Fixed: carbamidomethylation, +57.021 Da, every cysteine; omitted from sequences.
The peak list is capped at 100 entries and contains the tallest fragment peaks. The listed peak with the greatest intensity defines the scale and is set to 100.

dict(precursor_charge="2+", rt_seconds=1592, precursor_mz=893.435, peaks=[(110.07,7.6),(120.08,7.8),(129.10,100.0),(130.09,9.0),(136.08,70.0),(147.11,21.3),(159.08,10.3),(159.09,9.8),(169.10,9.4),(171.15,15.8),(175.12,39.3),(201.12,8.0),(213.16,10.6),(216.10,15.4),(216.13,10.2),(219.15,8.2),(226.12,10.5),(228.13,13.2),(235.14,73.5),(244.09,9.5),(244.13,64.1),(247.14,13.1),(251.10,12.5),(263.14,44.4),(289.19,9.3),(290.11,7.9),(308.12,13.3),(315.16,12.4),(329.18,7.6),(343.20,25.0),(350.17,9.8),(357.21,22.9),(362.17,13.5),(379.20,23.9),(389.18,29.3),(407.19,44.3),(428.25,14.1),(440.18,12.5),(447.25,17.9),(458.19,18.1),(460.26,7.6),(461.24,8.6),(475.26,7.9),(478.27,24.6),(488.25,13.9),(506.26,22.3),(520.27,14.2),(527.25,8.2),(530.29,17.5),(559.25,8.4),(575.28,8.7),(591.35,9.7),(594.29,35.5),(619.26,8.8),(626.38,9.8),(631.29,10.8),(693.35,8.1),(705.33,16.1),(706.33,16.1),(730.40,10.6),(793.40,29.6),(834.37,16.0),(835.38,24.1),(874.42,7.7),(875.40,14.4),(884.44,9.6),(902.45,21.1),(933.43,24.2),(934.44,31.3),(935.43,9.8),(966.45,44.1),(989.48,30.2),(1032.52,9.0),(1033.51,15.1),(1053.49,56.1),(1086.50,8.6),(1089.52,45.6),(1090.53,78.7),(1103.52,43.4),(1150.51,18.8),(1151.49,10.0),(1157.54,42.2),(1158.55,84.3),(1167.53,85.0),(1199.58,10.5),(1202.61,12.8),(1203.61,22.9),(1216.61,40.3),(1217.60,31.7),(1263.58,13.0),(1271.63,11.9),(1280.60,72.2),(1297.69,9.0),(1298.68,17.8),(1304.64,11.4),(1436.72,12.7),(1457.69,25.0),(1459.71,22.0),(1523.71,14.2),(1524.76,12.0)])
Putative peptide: VYSGVLNSGDTVM[+15.9949]NSVK (99%)
Chemical formula: C75H124N20O28S
Monoisotopic mass: 1784.8615 Da
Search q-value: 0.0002
Neutral mass: 1784.855 Da
Fragment matches:
147.11: y1
447.25: y4
594.29: y5
693.35: y6
966.45: y9
1053.49: y10
527.25: y10 2+
1167.53: y11
1280.60: y12
1436.72: y14
1523.71: y15
263.14: b2
350.17: b3
407.19: b4
506.26: b5
129.10: y1-H2O
130.09: y1-NH3
530.29: y5-CH4SO
730.40: y7-CH4SO
902.45: y9-CH4SO
1103.52: y11-CH4SO
1150.51: y11-NH3
1216.61: y12-CH4SO
1263.58: y12-NH3
835.38: y16-NH3 2+
389.18: b4-H2O
488.25: b5-H2O
235.14: a2
379.20: a4
478.27: a5
884.44: prec-H2O 2+
226.12: internal-SGV-H2O
244.13: internal-SGV
290.11: internal-YSG-H2O
308.12: internal-YSG
315.16: internal-LNS
357.21: internal-SGVL
136.08: Imm-Y

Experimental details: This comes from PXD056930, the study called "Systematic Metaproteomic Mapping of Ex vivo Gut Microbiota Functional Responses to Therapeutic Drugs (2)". Conditions of this sample: organism: human gut metagenome; material: feces (ex vivo cultured gut microbiota). The peptides come from proteins digested with trypsin. The fragmentation method was HCD, and the measurements were made on Orbitrap Exploris 480.